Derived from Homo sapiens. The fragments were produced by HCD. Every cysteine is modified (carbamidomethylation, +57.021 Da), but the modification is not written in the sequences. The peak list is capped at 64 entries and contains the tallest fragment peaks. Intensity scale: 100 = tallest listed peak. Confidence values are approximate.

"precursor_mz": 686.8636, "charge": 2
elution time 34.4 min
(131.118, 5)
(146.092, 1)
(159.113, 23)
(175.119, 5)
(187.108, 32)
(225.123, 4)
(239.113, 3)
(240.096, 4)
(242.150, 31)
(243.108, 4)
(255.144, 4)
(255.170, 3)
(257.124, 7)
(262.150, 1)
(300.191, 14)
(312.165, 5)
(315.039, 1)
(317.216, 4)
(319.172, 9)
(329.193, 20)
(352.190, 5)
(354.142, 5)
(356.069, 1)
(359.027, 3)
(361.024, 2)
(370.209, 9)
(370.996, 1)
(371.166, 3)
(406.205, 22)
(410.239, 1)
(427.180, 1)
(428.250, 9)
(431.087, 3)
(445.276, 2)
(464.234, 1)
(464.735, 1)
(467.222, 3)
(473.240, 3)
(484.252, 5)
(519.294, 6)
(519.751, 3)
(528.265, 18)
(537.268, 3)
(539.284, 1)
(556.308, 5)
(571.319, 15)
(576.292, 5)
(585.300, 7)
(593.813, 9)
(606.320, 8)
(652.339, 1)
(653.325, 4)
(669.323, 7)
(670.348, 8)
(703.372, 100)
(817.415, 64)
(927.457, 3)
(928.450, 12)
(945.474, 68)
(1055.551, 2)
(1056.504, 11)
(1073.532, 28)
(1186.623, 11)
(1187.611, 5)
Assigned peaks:
- 175.12: y1
- 262.15: y2
- 319.17: y3
- 406.21: y4
- 606.32: y6
- 703.37: y7
- 352.19: y7²⁺
- 817.42: y8
- 945.47: y9
- 473.24: y9²⁺
- 1073.53: y10
- 537.27: y10²⁺
- 1186.62: y11
- 593.81: y11²⁺
- 187.11: b2
- 300.19: b3
- 428.25: b4
- 556.31: b5
- 670.35: b6
- 927.46: y9-H2O
- 928.45: y9-NH3
- 464.23: y9-H2O²⁺
- 1056.50: y10-NH3
- 528.27: y10-H2O²⁺
- 585.30: y11-NH3²⁺
- 410.24: b4-H2O
- 539.28: b5-NH3
- 652.34: b6-H2O
- 653.33: b6-NH3
- 159.11: a2
- 242.15: int(LQ)
- 243.11: int(QN)
- 257.12: int(QQ)
- 370.21: int(LQQ)
- 371.17: int(QQN)
- 484.25: int(LQQN)
- 464.74: y9-H2O²⁺+i
Ranked matches: {"SVLQQNPSLSGSR": 0.99}
Formula: C56H97N19O21
Monoisotopic mass: 1371.7106 Da
Mass error: +1.5 ppm
Explained intensity: 82%
Source protein: Transcription initiation factor TFIID subunit 8 (TAF8, Q7Z7C8)
Position in protein: 271-283
Protein's organism: Homo sapiens
Neutral mass: 1371.713 Da
Stretches of unproven order: S1-V2, S8-L9